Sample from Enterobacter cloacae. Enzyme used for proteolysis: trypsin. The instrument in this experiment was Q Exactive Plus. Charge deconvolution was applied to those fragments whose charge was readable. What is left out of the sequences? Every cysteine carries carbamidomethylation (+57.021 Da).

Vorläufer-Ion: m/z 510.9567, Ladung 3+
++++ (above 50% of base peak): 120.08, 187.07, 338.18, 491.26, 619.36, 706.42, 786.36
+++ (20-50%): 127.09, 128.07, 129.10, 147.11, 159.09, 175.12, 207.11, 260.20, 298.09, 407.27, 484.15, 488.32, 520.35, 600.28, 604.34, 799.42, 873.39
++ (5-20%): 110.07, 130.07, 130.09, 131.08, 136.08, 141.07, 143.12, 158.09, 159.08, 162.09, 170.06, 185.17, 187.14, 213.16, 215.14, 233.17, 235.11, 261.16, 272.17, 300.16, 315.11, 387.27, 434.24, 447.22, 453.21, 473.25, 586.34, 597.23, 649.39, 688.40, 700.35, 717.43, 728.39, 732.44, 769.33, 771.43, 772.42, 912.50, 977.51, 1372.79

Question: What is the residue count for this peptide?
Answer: 13 residues long.

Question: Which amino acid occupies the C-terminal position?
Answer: Arginine, written R.

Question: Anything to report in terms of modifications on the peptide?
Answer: None.

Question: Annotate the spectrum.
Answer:
175.12 → y1 +R
387.27 → y3 +VL
488.32 → y4 +T
619.36 → y5 +M
732.44 → y6 +I
1372.79 → y11
159.08 → b2 +SA
728.39 → b6
799.42 → b7 +A
912.50 → b8 +I
158.09 → y1-NH3
141.07 → b2-H2O
131.08 → a2
771.43 → a7
159.09 → imm. W

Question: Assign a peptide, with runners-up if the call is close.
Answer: SAIRWNAIMTVLR
Certainty: 0.99

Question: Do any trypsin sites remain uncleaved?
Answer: Total missed: 1 (after R4).

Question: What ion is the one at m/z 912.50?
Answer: Peak m/z 912.50 -> b8: the first 8 residues (SAIRWNAI), charge 1+.

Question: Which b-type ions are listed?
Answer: b2, b6, b7 and b8.